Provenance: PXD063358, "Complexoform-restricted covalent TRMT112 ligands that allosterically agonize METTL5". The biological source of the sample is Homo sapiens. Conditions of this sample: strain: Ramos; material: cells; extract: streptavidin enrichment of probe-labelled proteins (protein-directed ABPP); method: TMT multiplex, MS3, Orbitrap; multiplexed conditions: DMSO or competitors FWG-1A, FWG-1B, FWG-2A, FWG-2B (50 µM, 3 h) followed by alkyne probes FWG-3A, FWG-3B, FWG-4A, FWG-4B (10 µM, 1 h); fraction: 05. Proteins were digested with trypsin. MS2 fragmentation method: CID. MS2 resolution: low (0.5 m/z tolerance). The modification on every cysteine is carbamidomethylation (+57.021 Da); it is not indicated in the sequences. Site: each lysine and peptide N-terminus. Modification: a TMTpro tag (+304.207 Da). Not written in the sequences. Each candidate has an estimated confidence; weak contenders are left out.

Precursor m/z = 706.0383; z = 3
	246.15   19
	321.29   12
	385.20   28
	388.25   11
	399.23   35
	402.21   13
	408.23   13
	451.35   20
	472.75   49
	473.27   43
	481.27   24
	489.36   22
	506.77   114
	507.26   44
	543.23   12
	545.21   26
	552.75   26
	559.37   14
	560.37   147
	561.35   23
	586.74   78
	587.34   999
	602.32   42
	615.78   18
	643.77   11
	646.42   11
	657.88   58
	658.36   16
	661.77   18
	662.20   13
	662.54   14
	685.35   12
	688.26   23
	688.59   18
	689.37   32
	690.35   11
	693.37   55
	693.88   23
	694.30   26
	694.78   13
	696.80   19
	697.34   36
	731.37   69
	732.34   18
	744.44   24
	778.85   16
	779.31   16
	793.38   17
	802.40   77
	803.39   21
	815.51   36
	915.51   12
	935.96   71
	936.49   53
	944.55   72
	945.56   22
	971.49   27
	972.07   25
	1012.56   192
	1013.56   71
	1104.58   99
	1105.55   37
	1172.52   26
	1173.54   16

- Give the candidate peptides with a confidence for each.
  ALAPSAECPIAEENLAR
Certainty: 0.99
Competing matches: -

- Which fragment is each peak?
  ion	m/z
y4	473.27
b2	489.36
y9++	506.77
b8++	552.75
b3	560.37
b3 iso1	561.35
y10++	586.74
y5	602.32
b10++	657.88
b11++	693.37
y6	731.37
y6 iso1	732.34
b5	744.44
y7	802.40
y7 iso1	803.39
b6	815.51
y8	915.51
b15++	935.96
b7	944.55
b7 iso1	945.56
b16++	971.49
y9	1012.56
y9 iso1	1013.56
b8	1104.58
b8 iso1	1105.55
y10	1172.52
y10 iso1	1173.54

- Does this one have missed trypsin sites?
  Zero missed sites.

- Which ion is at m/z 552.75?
  m/z 552.75: b8++, the first 8 residues (ALAPSAEC), charge 2+.

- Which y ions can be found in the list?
  y4, y5, y6, y7, y8, y9 and y10.

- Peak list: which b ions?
  b2, b3, b5, b6, b7, b8, b10, b11, b15 and b16.